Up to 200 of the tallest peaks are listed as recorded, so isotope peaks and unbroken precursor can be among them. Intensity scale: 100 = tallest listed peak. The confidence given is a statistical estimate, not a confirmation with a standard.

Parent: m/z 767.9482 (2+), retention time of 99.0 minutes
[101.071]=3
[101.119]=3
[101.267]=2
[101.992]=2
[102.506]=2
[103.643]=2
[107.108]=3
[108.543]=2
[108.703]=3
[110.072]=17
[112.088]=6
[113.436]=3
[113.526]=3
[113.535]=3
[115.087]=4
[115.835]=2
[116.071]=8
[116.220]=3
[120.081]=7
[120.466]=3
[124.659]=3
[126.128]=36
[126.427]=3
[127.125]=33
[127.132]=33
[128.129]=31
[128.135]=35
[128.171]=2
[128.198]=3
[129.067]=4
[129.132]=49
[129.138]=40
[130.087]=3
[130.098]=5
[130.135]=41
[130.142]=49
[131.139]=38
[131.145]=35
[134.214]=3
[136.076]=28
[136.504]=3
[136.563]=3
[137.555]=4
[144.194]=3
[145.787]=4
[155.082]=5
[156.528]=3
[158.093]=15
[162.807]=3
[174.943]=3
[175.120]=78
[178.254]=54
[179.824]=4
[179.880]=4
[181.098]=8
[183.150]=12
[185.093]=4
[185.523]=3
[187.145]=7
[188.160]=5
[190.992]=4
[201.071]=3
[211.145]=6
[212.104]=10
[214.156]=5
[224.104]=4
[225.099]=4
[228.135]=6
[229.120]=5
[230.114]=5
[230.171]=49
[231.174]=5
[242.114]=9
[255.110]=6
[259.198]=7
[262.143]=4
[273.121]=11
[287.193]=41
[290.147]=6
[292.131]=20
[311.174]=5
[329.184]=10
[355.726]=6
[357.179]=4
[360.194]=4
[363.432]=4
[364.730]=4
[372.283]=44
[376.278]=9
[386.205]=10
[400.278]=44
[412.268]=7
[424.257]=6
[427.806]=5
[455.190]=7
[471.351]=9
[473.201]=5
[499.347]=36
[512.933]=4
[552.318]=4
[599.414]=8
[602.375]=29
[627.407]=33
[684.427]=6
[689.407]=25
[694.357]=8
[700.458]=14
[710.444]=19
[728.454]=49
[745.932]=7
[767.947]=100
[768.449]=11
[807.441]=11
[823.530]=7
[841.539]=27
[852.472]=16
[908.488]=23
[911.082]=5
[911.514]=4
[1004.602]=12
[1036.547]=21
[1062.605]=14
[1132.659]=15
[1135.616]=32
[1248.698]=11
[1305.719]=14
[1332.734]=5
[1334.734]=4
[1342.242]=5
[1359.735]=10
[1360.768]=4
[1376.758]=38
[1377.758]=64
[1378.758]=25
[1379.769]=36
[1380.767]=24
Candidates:
1. [+229.1629]-GIVQTIYQLDR (confidence 0.99)
Modified residues: a TMT 6/10/11-plex tag on the N-terminus
Chemical formula: C66[13C]4H116N17[15N]O20
Calculated mass: 1533.8718 Da
Precursor error: +6.6 ppm
Share of listed intensity explained: 66%
Cleavages seen: 10 of 10
From protein: Carboxyl-terminal protease (Dhaf_4739, B8FYY2)
Measured neutral mass: 1533.882 Da
Peak annotations: imm. Q (101.071); imm. R-NH3 (112.088); reporter ion (126.128); reporter ion (127.125); reporter ion (127.132); reporter ion (128.129); reporter ion (128.135); reporter ion (129.132); reporter ion (129.138); reporter ion (130.135); reporter ion (130.142); reporter ion (131.139); reporter ion (131.145); imm. Y (136.076); y1-NH3 (158.093); y1 (175.120); internal-QT-H2O (212.104); internal-VQ (228.135); internal-LD (229.120); internal-QT (230.114); tag ion (230.171); tag ion iso1 (231.174); a1 (259.198); y2-NH3 (273.121); b1 (287.193); y2 (290.147); internal-YQ (292.131); internal-VQT-H2O (311.174); internal-VQT (329.184); internal-QLD (357.179); a2 (372.283); y3-NH3 (386.205); b2 (400.278); a3 (471.351); b3 (499.347); a4 (599.414); b4 (627.407); y5 (694.357); a5 (700.458); b5-H2O (710.444); b5 (728.454); prec 2+ (767.947); prec 2+ iso1 (768.449); y6 (807.441); b6-H2O (823.530); b6 (841.539); y7 (908.488); b7 (1004.602); y8 (1036.547); b8 (1132.659); y9 (1135.616); y10 (1248.698); b10 (1360.768)

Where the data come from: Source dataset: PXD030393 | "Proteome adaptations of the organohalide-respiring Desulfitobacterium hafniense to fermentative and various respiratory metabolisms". organism=Desulfitobacterium hafniense DCB-2. Sample conditions: strain: DCB-2; material: cells; extract: OFF-Gel peptide fraction; fraction: 05. Digestion enzyme: trypsin. The instrument in this experiment was Orbitrap Fusion Lumos; ions were fragmented by HCD.